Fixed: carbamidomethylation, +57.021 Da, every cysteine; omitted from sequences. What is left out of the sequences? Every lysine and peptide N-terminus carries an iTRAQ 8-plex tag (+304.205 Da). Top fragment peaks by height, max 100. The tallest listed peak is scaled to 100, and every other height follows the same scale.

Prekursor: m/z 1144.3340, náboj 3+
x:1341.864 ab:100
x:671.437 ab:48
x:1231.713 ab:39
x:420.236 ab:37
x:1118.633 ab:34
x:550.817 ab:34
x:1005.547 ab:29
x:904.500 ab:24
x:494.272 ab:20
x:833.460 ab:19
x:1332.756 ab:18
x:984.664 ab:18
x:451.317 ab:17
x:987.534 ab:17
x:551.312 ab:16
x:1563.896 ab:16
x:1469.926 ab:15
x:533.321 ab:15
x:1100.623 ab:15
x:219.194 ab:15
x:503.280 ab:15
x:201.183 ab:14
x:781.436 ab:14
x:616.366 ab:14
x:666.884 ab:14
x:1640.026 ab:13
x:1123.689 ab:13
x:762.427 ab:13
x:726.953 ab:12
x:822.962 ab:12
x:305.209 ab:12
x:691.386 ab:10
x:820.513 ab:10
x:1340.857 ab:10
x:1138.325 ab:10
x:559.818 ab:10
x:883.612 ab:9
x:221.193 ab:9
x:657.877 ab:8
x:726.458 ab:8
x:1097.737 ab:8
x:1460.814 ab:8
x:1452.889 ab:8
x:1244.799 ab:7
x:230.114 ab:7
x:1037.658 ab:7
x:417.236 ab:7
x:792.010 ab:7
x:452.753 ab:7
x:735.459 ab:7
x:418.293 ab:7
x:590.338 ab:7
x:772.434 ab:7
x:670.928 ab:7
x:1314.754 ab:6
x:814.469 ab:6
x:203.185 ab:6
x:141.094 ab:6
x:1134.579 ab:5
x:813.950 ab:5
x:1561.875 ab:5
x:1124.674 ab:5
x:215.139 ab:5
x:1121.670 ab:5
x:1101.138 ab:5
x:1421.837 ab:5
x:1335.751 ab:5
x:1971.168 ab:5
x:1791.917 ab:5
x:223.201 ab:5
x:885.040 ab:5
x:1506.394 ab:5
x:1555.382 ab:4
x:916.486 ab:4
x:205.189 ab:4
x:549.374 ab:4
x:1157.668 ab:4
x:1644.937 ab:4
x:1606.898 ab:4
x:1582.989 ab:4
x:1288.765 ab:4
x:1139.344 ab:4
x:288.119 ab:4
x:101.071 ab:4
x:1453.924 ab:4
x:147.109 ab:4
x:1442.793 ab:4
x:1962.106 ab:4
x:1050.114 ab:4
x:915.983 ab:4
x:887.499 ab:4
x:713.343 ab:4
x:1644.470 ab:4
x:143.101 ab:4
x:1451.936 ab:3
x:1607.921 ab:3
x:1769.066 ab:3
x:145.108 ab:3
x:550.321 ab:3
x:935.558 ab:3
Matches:
#1 DIGTAAATILTQTTEGLQPFLTKK (prob. 99%)
Chemical formula: C133[13C]21H260N37[15N]3O46 | Monoisotopic mass: 3429.9851 Da | Precursor mass error: -1.4 ppm | Share of listed intensity explained: 62% | Cleavages seen: 23 of 23 | Protein match: NmrA-like domain-containing protein (PTTT1_LOCUS7629, A0A8J9S3J2) | Protein positions: 187-210 | Residues whose order the peaks leave open: none
Peak annotations:
y6: 1341.864
y6++: 671.437
b10: 1231.713
b1: 420.236
b9: 1118.633
b8: 1005.547
b7: 904.500
b6: 833.460
b11: 1332.756
y3: 984.664
y1: 451.317
b8-H2O: 987.534
y7: 1469.926
b2: 533.321
y14++: 1100.623
y9: 1640.026
b5: 762.427
y7-NH3++: 726.953
cleaved tag: 305.209
b4: 691.386
y9++: 820.513
p-H2O+++: 1138.325
y2: 883.612
y7-H2O++: 726.458
y4: 1097.737
b12: 1460.814
y7-NH3: 1452.889
y5: 1244.799
internal TQ: 230.114
y8++: 792.010
y7++: 735.459
b3: 590.338
b11-H2O: 1314.754
b13: 1561.875
internal TI: 215.139
y12: 1971.168
y10++: 885.040
y23++: 1506.394
y4++: 549.374
y8: 1582.989
internal TEG: 288.119
Imm-Q: 101.071
b12-H2O: 1442.793
y13++: 1050.114
y7-H2O: 1451.936
y10: 1769.066
y11++: 935.558

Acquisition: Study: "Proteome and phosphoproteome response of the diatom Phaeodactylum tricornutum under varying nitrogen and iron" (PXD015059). This one is from Phaeodactylum tricornutum. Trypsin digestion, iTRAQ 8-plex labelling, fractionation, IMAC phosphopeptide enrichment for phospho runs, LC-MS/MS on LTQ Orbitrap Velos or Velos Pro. Digestion enzyme: trypsin. Analysis was carried out on LTQ Orbitrap Velos.